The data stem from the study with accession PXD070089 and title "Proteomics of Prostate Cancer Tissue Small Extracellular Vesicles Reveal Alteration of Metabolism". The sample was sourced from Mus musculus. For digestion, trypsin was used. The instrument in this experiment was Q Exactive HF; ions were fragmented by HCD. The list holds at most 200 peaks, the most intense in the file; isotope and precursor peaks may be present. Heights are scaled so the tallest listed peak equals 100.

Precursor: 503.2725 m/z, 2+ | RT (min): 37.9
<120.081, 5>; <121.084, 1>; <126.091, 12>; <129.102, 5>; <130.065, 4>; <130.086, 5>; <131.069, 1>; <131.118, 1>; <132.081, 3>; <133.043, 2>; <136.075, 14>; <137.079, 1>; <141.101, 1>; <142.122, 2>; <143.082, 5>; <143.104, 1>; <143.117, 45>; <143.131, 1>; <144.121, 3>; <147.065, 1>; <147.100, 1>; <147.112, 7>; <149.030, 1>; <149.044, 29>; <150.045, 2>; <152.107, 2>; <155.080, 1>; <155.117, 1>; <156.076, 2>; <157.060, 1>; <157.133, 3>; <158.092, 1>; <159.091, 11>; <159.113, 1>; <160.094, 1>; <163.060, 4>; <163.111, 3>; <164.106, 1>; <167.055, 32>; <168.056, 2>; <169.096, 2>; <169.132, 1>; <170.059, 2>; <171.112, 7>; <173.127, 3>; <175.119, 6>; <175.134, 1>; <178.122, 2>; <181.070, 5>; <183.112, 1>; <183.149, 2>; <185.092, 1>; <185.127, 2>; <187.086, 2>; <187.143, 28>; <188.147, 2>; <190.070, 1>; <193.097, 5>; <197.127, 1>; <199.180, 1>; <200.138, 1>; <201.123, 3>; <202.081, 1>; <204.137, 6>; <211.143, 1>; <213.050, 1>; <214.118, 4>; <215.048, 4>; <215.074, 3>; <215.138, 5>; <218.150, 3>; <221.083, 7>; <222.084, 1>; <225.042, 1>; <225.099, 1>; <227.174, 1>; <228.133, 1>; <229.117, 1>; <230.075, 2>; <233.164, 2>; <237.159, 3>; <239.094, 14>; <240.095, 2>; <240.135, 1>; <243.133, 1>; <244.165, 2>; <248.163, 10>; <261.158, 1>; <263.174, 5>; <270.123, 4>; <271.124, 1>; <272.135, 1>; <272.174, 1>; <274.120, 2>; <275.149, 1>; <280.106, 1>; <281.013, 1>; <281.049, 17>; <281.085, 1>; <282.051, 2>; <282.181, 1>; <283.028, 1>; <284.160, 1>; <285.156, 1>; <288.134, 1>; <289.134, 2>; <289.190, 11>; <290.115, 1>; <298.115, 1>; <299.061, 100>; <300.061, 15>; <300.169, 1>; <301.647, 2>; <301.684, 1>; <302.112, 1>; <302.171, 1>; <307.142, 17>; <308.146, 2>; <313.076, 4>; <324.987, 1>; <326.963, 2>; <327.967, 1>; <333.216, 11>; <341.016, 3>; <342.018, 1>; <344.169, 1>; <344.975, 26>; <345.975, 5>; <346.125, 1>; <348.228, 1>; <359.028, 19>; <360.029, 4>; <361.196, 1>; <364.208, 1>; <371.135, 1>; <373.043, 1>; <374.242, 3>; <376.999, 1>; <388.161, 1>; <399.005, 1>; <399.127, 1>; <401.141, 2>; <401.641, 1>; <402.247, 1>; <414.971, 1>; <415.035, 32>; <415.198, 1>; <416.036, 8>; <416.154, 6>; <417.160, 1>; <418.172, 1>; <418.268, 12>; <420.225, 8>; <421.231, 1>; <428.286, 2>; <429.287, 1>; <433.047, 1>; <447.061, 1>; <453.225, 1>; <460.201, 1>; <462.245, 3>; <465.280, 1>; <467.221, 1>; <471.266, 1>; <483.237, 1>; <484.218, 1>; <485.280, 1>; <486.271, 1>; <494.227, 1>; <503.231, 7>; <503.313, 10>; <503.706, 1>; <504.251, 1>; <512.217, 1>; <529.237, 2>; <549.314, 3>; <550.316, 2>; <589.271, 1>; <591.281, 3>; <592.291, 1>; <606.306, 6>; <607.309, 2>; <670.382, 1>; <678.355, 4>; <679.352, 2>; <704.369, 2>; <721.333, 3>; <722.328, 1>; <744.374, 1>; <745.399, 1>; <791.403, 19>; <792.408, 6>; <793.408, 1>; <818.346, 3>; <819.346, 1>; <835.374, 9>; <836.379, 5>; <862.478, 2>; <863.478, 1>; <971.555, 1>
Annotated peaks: 158.092 [y1-17], 159.091 [W immonium], 160.094 [W immonium iso1], 175.119 [y1], 187.143 [a2], 188.147 [a2 iso1], 197.127 [b2-18], 215.138 [b2], 284.160 [b3-18], 302.171 [b3], 344.169 [y2-17], 361.196 [y2], 462.245 [y3], 591.281 [y4], 704.369 [y5], 791.403 [y6], 792.408 [y6 iso1], 793.408 [y6 iso2]
Best match: TISIETWR
Posterior probability: 90%
Modified residues: none
Chemical formula: C45H72N12O14
Precursor mass error: +1.3 ppm
Share of listed intensity explained: 11%
Neutral mass: 1004.530 Da
Order not shown by the fragments: T1-I2